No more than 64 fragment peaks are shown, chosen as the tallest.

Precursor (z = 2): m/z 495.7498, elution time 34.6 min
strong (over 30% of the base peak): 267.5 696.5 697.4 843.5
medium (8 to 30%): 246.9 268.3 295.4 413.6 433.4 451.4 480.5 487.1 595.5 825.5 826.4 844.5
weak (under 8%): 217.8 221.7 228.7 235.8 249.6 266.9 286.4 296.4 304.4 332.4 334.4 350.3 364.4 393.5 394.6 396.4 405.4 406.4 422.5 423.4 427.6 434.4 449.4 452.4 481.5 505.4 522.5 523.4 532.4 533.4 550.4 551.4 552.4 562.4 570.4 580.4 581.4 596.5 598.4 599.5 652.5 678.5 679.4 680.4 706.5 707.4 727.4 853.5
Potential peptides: {"FFTDSFVK": "confident, 99%"}
Modifications: none | Calculated mass: 989.4858 Da | Observed mass: 989.485 Da | Order not shown by the fragments: F6-K8
Assigned peaks: [(696.5, "y6"), (267.5, "a2"), (697.4, "y6 isotope"), (843.5, "y7"), (480.5, "y4"), (825.5, "y7-H2O"), (595.5, "y5"), (295.4, "b2"), (826.4, "y7-H2O isotope"), (487.1, "p-H2O++"), (413.6, "y7-H2O++"), (679.4, "y6-NH3"), (481.5, "y4 isotope"), (393.5, "y3"), (596.5, "y5 isotope"), (678.5, "y6-H2O"), (580.4, "b5-H2O"), (598.4, "b5"), (680.4, "y6-NH3 isotope"), (581.4, "b5-H2O isotope"), (394.6, "y3 isotope"), (599.5, "b5 isotope")]

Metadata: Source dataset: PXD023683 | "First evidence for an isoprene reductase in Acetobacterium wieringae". Recorded for this sample: organism: enrichment culture (Acetobacterium wieringae and Comamonas sp.); material: cells; medium: H2/bicarbonate minimal medium; treatment: no isoprene; time: 10 days. Peptides were produced with trypsin as the protease. Mass spectrometer Orbitrap Fusion Lumos, fragmentation HCD. Fragment masses are of low resolution, good to about 0.5 m/z.